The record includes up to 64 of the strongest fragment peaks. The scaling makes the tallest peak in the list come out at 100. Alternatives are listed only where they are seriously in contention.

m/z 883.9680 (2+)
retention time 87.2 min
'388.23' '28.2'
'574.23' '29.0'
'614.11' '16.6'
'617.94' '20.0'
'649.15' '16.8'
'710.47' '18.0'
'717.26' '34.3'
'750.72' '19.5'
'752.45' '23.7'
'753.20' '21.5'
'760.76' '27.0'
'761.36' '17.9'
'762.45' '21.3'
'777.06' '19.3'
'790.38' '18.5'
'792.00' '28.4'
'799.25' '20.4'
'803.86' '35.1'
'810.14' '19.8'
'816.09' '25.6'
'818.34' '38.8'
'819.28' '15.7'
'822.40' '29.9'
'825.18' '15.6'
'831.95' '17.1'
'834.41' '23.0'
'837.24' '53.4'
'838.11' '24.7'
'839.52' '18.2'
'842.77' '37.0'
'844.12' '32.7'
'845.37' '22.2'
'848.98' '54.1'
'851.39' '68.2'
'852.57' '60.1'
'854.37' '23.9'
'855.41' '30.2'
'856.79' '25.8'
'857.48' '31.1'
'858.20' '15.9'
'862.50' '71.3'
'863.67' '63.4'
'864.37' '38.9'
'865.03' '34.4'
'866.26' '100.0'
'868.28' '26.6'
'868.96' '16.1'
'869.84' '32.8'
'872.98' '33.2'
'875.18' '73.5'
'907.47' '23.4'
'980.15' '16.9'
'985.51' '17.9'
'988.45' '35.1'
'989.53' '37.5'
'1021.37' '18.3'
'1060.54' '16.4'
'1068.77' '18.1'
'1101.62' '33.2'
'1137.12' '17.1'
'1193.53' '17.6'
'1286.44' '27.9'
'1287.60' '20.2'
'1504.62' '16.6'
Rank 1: YVAFGQLIDGESVLQK (99%)
Chemical formula: C81H127N19O25
Theoretical neutral mass: 1765.9251 Da
Error: -2.0 ppm
Cleavages seen: 7 of 15
Source protein: PPIase cyclophilin-type domain-containing protein (PIBRA_LOCUS4444, A0A9P0X7R7)
Neutral mass: 1765.921 Da
Marked peaks: y3+ at 388.23; y5+ at 574.23; b6-NH3+ at 649.15; y13++ at 717.26; b7-H2O+ at 761.36; b7-NH3+ at 762.45; y9+ at 988.45; y10+ at 1101.62; b11+ at 1193.53; y12+ at 1286.44; y12+ iso1 at 1287.60; y14+ at 1504.62

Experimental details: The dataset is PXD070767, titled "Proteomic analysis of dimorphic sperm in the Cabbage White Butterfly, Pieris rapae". The sample under study is from Pieris rapae rapae. Experimental condition: health: wild-caught adult male. Digestion protease: trypsin. Instrument used: Orbitrap Fusion Lumos. Fragmentation used: CID. Fragment m/z values are accurate only to about 0.5.